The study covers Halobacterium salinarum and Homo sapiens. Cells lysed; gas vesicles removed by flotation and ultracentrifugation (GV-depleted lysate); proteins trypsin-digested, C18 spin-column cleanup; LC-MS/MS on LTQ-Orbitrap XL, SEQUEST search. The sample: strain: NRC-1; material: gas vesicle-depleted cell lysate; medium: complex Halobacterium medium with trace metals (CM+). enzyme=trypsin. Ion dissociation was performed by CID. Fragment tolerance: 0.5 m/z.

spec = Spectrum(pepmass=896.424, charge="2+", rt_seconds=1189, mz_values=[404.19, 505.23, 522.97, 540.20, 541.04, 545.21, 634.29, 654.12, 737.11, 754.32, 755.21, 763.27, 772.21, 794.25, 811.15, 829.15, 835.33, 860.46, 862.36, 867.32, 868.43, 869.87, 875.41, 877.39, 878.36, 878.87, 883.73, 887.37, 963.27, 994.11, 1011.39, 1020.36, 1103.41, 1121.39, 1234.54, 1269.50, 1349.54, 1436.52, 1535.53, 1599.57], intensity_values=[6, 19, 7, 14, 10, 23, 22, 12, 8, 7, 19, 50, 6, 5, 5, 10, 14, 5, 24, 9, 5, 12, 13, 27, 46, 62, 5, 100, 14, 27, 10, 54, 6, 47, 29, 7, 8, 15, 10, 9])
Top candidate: QQVSDLTGTVEETNDR
ID confidence: almost certain, 99%
Lower-ranked matches: none close
Chemical formula: C71H118N22O32 | Theoretical neutral mass: 1790.8282 Da | Matched intensity: 64% | Backbone bonds with an ion: 12 of 15 | Protein match: Uncharacterized protein (VNG_0604H, Q9HRP4)
Annotated peaks: 404.19 (y3), 505.23 (y4), 540.20 (b5-H2O), 634.29 (y5), 654.12 (b6-NH3), 754.32 (b7-H2O), 755.21 (b7-NH3), 763.27 (y6), 772.21 (b7), 811.15 (b8-H2O), 829.15 (b8), 862.36 (y7), 887.37 (precursor-H2O 2+), 963.27 (y8), 1011.39 (b10-H2O), 1020.36 (y9), 1103.41 (y10-H2O), 1121.39 (y10), 1234.54 (y11), 1269.50 (b12-H2O), 1349.54 (y12), 1436.52 (y13), 1535.53 (y14), 1599.57 (b15-H2O)